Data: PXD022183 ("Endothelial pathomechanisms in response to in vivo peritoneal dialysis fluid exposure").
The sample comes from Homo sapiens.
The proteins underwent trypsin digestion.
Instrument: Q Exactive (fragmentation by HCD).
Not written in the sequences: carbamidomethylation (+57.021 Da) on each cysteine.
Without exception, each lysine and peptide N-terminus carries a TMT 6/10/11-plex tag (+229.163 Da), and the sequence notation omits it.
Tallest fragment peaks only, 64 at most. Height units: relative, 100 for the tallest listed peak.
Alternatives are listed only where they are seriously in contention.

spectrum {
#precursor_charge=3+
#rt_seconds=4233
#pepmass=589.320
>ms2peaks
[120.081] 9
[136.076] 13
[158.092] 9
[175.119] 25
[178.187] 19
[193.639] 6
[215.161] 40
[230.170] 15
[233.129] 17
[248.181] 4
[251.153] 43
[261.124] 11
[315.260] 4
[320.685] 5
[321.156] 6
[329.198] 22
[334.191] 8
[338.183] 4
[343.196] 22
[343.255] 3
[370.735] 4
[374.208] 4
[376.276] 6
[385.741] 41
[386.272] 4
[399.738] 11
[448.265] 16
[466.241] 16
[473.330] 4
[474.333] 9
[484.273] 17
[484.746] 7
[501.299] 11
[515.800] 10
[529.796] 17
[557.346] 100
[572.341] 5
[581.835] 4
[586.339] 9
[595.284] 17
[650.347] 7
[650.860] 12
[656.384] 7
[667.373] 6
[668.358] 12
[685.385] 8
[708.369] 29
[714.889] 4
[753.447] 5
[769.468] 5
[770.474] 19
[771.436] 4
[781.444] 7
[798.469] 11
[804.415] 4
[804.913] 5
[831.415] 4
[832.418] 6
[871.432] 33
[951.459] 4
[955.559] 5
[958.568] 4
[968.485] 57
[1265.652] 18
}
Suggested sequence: RDPSLPYLEQYR, very high, 99%
PTMs: only the fixed ones
Formula: C77[13C]4H125N20[15N]O23
Intensity explained: 61%
Cleavages seen: 10 of 11
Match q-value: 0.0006
Organism: Homo sapiens
Ions assigned: immonium Y = 136.08 | y(1)-NH3 = 158.09 | y(1) = 175.12 | b(1)^2+ = 193.64 | intact tag = 230.17 | PY-CO internal = 233.13 | b(2)^2+ = 251.15 | PY internal = 261.12 | y(2)-NH3 = 321.16 | b(4)-H2O^2+ = 334.19 | y(2) = 338.18 | b(4)^2+ = 343.20 | LPY internal = 374.21 | b(1) = 386.27 | b(5)^2+ = 399.74 | b(6)^2+ = 448.27 | y(3) = 466.24 | b(2)-NH3 = 484.27 | y(7)^2+ = 484.75 | b(2) = 501.30 | b(7)^2+ = 529.80 | b(8)^2+ = 586.34 | y(4) = 595.28 | b(9)^2+ = 650.86 | b(4)-H2O = 667.37 | b(4)-NH3 = 668.36 | b(4) = 685.39 | y(5) = 708.37 | b(10)^2+ = 714.89 | a(5) = 770.47 | b(5)-NH3 = 781.44 | b(5) = 798.47 | y(6) = 871.43 | y(7)-NH3 = 951.46 | y(7) = 968.49 | y(10) = 1265.65